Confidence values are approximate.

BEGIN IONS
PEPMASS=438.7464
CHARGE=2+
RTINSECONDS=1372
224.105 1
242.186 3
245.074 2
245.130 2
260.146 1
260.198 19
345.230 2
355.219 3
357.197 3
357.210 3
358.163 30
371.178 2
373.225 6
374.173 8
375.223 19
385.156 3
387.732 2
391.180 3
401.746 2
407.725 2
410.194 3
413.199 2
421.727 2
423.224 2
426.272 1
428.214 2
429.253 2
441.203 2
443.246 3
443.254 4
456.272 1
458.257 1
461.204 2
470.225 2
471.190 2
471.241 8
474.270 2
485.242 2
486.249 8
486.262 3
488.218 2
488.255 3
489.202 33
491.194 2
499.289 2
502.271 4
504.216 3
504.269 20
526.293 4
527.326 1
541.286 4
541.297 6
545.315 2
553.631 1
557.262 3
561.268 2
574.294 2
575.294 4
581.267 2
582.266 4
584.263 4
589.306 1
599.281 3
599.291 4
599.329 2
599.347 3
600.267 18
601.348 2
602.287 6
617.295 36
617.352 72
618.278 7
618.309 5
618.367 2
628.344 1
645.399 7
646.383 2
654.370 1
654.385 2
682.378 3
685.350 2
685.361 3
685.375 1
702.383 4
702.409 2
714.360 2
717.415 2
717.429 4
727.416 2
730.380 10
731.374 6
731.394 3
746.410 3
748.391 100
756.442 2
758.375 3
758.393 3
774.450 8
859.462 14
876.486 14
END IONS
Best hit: KMLEDLK - 99%
Mods: none | Molecular formula: C38H69N9O12S | Matched intensity: 66% | Cleavages seen: 6 of 6 | Neutral mass: 875.478 Da | Order taken from the database: none
Fragment assignments:
260.198: y2
375.223: y3
504.269: y4
617.352: y5
748.391: y6
260.146: b2
373.225: b3
502.271: b4
617.295: b5
730.380: b6
242.186: y2-18
357.210: y3-18
486.262: y4-18
599.347: y5-18
731.374: y6-17
355.219: b3-18
485.242: b4-17
599.281: b5-18
600.267: b5-17
345.230: a3
589.306: a5
702.383: a6
876.486: p
245.130: int(ML)
358.163: int(LED)
374.173: int(MLE)
489.202: int(MLED)

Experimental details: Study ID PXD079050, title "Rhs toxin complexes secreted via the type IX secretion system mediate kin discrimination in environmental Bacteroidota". The origin of the sample is Chryseobacterium nematophagum. Conditions of this sample: material: culture supernatant (secreted proteins); time: overnight culture; extract: TCA precipitation. Enzyme used for proteolysis: trypsin. Measured on timsTOF HT.